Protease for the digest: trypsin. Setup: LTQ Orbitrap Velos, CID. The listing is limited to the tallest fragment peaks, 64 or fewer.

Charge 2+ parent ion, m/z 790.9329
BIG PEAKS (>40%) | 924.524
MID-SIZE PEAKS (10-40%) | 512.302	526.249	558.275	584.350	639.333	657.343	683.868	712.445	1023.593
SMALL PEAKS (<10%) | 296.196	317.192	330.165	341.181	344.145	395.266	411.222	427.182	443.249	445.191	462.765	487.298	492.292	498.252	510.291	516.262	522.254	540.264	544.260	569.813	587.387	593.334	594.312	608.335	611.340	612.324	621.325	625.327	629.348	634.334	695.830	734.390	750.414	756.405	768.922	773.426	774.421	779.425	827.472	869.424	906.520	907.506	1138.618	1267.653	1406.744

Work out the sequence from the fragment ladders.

Taking the precursor at m/z 790.9329 with its charge of 2+, we get a neutral mass of 1579.851 Da.

y ions read from the C-terminal end; the starting point is water plus a proton (19.018):
y? 317.192: +298.174 = a gap that this step does not resolve
y? 487.298: +170.106 = a gap consistent with A + V, or G + L/I
y? 584.350: +97.052 = P
y? 712.445: +128.095 = K
y? 827.472: +115.027 = D
y? 924.524: +97.052 = P
y? 1023.593: +99.069 = V
y? 1138.618: +115.025 = D
y? 1267.653: +129.035 = perhaps E
Step from the final y ion to the whole peptide (MH+): 313.21 = a gap that this step does not resolve

b ions in order from the N-terminus, measured from a proton (1.007):
b? 443.249: +442.242 = a gap that this step does not resolve
b? 558.275: +115.026 = D
b? 657.343: +99.068 = V
b? 869.424: +212.081 = a gap consistent with D + P
b? 1406.744: +537.320 = a gap that this step does not resolve
Last b -> MH+ - H2O (whole peptide): 156.10 = R

The complement of y 317.192 lies 142.07 from b 1406.744: perhaps A + A

Partial sequence: [gap 313.21][gap 129.035]DVPDKP[gap 170.106][gap 142.07]R.

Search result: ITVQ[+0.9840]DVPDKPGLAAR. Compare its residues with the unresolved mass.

The gap of 313.21 is ITV, calculated 313.200.
The gap of 129.035 is Q[+0.9840], calculated 129.043.
The gap of 170.106 is GL, calculated 170.106.
The gap of 142.07 is AA, calculated 142.074.
Its calculated mass is 1579.857 Da, and the precursor gives 1579.851.

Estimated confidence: very high
Peak annotations:
317.192 → y3
487.298 → y5
584.350 → y6
712.445 → y7
827.472 → y8
924.524 → y9
462.765 → y9^2
1023.593 → y10
512.302 → y10^2
1138.618 → y11
569.813 → y11^2
1267.653 → y12
634.334 → y12^2
683.868 → y13^2
734.390 → y14^2
443.249 → b4
558.275 → b5
657.343 → b6
869.424 → b8
1406.744 → b14
906.520 → y9-H2O
907.506 → y9-NH3
625.327 → y12-H2O^2
296.196 → b3-H2O
540.264 → b5-H2O
639.333 → b6-H2O
629.348 → a6
330.165 → internal-TVQ[+0.9840]
341.181 → internal-PDK
344.145 → internal-VQ[+0.9840]D
427.182 → internal-DVPD
445.191 → internal-TVQ[+0.9840]D
608.335 → internal-PDKPGL